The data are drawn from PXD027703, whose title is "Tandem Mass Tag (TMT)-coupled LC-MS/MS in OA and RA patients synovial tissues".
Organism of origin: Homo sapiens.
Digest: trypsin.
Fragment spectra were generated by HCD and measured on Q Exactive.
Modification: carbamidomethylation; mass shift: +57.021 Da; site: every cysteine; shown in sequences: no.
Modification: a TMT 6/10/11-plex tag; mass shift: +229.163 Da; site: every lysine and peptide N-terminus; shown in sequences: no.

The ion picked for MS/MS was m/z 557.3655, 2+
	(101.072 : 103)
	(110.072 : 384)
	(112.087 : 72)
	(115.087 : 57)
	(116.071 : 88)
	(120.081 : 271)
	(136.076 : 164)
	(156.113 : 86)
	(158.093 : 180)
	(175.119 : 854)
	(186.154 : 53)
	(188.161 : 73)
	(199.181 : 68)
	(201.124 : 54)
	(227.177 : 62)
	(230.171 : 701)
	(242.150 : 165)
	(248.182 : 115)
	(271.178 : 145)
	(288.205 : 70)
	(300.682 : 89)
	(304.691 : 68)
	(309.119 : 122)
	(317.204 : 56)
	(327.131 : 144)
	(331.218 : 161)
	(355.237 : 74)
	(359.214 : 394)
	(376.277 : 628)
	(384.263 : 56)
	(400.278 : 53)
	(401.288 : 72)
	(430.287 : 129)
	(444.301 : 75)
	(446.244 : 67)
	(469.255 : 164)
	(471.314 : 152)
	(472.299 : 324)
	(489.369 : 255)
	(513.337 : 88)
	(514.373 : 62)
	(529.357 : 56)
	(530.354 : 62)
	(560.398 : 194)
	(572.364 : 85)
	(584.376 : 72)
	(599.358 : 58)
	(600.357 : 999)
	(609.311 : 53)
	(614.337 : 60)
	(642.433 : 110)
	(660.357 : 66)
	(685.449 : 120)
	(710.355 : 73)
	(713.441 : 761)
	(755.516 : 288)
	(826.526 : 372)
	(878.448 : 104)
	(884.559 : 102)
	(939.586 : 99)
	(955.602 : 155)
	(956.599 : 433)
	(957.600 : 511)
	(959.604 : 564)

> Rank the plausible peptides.
EIQILLR
Posterior probability: 0.95

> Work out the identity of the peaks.
- 600.357: b3
- 175.119: y1
- 713.441: b4
- 230.171: tag ion
- 359.214: b1
- 826.526: b5
- 472.299: b2
- 755.516: y6
- 158.093: y1-NH3
- 242.150: int(IQ)
- 331.218: a1
- 271.178: y2-NH3
- 685.449: a4
- 642.433: y5
- 101.072: Imm-Q
- 572.364: a3
- 444.301: a2
- 355.237: int(IQI)
- 112.087: Imm-R-NH3
- 401.288: y3
- 288.205: y2
- 199.181: int(IL-CO)
- 514.373: y4
- 227.177: int(IL)
- 384.263: y3-NH3